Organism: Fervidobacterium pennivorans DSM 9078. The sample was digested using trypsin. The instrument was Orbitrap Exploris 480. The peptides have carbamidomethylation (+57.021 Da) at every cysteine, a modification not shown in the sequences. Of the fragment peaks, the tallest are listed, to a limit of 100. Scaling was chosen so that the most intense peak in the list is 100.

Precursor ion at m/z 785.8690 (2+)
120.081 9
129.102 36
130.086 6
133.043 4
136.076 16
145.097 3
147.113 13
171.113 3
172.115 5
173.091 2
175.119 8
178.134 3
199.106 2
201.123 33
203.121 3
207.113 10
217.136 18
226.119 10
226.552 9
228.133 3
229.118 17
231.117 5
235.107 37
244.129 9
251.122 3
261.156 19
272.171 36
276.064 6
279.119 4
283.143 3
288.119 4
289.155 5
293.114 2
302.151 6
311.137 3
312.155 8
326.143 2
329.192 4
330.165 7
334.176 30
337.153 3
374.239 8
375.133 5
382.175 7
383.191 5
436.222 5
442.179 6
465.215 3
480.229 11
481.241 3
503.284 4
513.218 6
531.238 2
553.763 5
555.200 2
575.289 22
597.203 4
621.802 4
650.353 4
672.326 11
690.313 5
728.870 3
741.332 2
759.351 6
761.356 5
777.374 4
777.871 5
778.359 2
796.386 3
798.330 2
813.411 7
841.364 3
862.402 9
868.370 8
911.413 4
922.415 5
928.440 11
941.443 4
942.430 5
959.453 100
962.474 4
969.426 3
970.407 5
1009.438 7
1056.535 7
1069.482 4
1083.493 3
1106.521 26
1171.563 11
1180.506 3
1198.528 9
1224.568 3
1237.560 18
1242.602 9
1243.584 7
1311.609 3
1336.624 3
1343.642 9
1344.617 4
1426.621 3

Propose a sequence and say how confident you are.
YAVMFPTADGSAANR
Certainty: 99%

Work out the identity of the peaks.
120.08 immonium F, 136.08 immonium Y, 175.12 y1, 207.11 a2, 235.11 b2, 288.12 internal TAD, 302.15 internal AVM, 334.18 b3, 465.22 b4, 480.23 y10++, 553.76 y11++, 575.29 y6, 690.31 y7, 761.36 y8, 862.40 y9, 941.44 y10-H2O, 942.43 y10-NH3, 959.45 y10, 1106.52 y11, 1237.56 y12, 1336.62 y13

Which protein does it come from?
Carbohydrate ABC transporter membrane protein 2, CUT1 family (Ferpe_0441, H9UAN8), residues 255 to 269.

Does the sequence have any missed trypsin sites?
There are none.

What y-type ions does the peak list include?
y1, y6, y7, y8, y9, y10, y11, y12 and y13.

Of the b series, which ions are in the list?
b2, b3 and b4.